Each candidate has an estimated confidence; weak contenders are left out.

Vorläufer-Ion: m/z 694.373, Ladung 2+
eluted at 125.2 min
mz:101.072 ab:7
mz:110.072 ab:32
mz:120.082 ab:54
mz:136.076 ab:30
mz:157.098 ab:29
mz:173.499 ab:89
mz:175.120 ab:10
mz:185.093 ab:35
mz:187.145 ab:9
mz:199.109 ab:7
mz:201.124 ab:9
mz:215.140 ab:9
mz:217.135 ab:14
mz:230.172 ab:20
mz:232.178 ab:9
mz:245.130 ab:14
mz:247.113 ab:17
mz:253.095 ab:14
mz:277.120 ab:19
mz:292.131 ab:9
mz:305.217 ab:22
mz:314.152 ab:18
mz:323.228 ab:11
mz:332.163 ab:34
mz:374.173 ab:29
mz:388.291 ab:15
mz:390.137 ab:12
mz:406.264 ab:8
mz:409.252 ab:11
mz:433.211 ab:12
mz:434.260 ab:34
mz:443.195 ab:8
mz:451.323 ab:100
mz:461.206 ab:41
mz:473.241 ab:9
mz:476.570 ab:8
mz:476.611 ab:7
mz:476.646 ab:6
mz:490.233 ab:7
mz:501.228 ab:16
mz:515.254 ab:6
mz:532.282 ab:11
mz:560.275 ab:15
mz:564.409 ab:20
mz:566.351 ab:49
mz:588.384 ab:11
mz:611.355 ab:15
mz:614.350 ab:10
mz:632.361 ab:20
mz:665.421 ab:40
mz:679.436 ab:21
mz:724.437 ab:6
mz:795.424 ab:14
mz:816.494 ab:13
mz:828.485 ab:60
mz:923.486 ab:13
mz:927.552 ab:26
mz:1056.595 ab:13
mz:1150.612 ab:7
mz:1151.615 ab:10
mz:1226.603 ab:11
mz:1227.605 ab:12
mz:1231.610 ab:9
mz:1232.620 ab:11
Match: SPFEVYVDK[+304.2071], probability 99%
Mods: a TMTpro tag on K9; Formula: C59[13C]7H99N11[15N]2O19; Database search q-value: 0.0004; Protein: Filamin-A (Flna, Q8BTM8); Protein positions: 368-376; Taxon: Mus musculus; Measured neutral mass: 1386.731 Da
Fragment annotation:
120.08 → imm F
136.08 → imm Y
157.10 → a2+
185.09 → b2+
217.14 → internal-PF-CO
245.13 → internal-PF
277.12 → internal-FE
305.22 → intact tag
314.15 → b3-H2O+
332.16 → b3+
374.17 → internal-PFE
433.21 → a4+
443.20 → b4-H2O+
451.32 → y1+
461.21 → b4+
473.24 → internal-PFEV
532.28 → a5+
560.28 → b5+
566.35 → y2+
665.42 → y3+
828.49 → y4+
927.55 → y5+
1056.60 → y6+

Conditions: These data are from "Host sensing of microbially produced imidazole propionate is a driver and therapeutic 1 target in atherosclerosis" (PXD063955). Origin (species): Mus musculus. Digestion enzyme: trypsin. Instrument: Orbitrap Fusion, HCD.